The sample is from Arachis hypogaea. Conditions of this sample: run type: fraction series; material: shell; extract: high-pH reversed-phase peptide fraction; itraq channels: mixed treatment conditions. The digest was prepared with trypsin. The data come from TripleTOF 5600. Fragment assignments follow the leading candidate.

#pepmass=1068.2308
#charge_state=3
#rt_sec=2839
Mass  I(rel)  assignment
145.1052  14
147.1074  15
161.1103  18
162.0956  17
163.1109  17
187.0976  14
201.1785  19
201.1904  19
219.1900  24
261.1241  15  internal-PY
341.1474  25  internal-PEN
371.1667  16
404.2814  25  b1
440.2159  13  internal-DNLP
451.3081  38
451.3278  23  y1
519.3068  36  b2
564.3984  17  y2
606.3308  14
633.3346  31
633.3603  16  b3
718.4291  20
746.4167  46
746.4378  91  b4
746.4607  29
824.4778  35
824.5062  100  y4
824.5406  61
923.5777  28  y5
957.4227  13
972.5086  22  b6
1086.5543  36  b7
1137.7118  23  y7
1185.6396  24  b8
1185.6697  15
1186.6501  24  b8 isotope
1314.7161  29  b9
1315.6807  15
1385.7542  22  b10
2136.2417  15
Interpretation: [iTRAQ8plex]-VDNLPENVEATTDVTYDVVPYLK[iTRAQ8plex]
Confidence: 0.99
Could also be: none in contention
Elemental formula: C130[13C]14H228N32[15N]2O47; Bond coverage: 14 of 22; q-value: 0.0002; Species: Arachis hypogaea; Measured neutral mass: 3201.671 Da; Order not shown by the fragments: P5-E6, T11-Y16, D17-V18, P20-Y21